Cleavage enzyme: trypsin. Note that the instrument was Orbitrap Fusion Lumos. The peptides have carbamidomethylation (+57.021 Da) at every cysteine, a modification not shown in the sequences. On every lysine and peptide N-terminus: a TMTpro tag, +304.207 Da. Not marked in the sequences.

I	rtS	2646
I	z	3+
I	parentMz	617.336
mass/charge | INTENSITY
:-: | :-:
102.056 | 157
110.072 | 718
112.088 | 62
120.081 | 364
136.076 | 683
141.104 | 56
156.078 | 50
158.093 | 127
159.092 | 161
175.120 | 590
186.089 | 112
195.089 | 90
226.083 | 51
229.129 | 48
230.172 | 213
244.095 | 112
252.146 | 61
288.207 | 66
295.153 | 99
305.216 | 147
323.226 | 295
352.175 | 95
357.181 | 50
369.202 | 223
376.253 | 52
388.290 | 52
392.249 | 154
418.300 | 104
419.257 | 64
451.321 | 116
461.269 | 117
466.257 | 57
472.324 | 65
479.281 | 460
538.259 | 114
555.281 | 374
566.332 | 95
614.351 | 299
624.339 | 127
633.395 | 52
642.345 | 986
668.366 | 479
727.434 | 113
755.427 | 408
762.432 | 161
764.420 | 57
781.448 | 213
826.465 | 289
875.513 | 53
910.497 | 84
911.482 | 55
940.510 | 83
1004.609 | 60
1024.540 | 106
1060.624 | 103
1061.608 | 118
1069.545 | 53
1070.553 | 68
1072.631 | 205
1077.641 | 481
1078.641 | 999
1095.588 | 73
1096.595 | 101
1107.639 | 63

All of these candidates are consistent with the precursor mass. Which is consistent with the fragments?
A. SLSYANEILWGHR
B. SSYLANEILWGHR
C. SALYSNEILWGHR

Answer B: SSYLANEILWGHR.

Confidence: 99%
Identified fragments:
ion	m/z
b3	642.35
imm H	110.07
imm Y	136.08
y1	175.12
y5	668.37
b2	479.28
b4	755.43
y4	555.28
a3	614.35
b5	826.47
y3	369.20
y6	781.45
imm W	159.09
imm E	102.06
b1	392.25
cleaved tag	305.22
y1-NH3	158.09
b3-H2O	624.34
b2-H2O	461.27
y4-NH3	538.26
a4	727.43
internal NE	244.10
internal AN	186.09
y8	1024.54
y2-NH3	295.15
y3-NH3	352.18
internal GH	195.09
y7	910.50
b6	940.51
y9	1095.59
b7 M+1	1070.55
imm R-NH3	112.09
y6-NH3	764.42
b7	1069.55
internal NE-H2O	226.08
internal NEI	357.18